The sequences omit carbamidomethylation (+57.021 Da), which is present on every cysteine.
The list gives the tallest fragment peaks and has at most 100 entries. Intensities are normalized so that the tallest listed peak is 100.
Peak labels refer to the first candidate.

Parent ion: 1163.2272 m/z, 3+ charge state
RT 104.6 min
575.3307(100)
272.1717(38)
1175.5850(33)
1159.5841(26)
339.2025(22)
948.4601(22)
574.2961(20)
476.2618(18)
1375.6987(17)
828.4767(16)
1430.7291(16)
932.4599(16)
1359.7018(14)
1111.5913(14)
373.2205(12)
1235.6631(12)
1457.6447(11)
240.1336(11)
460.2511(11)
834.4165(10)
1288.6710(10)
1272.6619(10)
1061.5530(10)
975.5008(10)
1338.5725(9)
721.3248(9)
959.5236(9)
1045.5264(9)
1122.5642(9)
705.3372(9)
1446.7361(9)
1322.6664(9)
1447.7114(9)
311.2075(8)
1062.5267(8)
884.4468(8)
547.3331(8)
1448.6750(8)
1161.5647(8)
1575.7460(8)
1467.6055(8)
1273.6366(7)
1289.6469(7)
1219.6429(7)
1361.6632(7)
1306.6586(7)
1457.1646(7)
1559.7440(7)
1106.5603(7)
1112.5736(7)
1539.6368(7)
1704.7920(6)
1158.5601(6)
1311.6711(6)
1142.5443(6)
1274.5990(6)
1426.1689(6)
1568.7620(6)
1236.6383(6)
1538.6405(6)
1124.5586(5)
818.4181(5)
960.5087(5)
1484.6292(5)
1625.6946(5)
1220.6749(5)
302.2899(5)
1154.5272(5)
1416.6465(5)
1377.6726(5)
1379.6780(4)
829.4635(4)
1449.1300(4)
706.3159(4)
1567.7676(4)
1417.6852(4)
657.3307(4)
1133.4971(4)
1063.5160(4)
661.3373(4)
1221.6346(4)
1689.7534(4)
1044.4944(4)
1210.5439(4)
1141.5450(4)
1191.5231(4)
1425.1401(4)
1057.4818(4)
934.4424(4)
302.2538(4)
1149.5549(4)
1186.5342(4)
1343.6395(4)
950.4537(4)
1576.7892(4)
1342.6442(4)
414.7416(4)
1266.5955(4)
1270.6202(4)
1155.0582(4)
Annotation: b(6) (575.3307), y(2) (272.1717), y(10) (1175.5850), internal VPAA (339.2025), y(8) (948.4601), y(5) (574.2961), b(5) (476.2618), y(12) (1375.6987), b(9) (828.4767), y(10)-CH4SO (1111.5913), y(3) (373.2205), b(12) (1235.6631), internal PAA (240.1336), y(4) (460.2511), y(7) (834.4165), y(11) (1288.6710), y(9) (1061.5530), b(10) (975.5008), y(6) (721.3248), b(11) (1122.5642), y(13) (1446.7361), a(6) (547.3331), b(28)-H2O 2+ (1448.6750), y(27) 2+ (1457.1646), y(10)-NH3 (1158.5601), y(30)-H2O 2+ (1568.7620), b(16) (1567.7676), y(6)-CH4SO (657.3307), internal PGVM[Oxidation]FL (661.3373), b(9) 2+ (414.7416), b(25) 2+ (1270.6202)
Candidates: {"HVPAAVPGVM[Oxidation]FLSGGMSEEEASINLNLM[Oxidation]NSTPR": "98%"}
PTMs: oxidation on M10 and oxidation on M28 | Molecular formula: C148H239N41O50S3 | Mass error: +0.5 ppm | Intensity explained: 51% | Measured neutral mass: 3486.660 Da | Order not shown by the fragments: H1-A5, P7-V9, S13-M16, S17-E20, P32-R33

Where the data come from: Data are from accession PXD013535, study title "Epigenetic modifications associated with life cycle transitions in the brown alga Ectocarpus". Source species: Ectocarpus siliculosus. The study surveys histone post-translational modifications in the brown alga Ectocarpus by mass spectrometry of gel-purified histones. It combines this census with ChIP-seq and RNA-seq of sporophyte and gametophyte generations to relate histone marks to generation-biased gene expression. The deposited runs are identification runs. The proteins had been digested by trypsin. Acquisition: HCD on Q Exactive HF-X.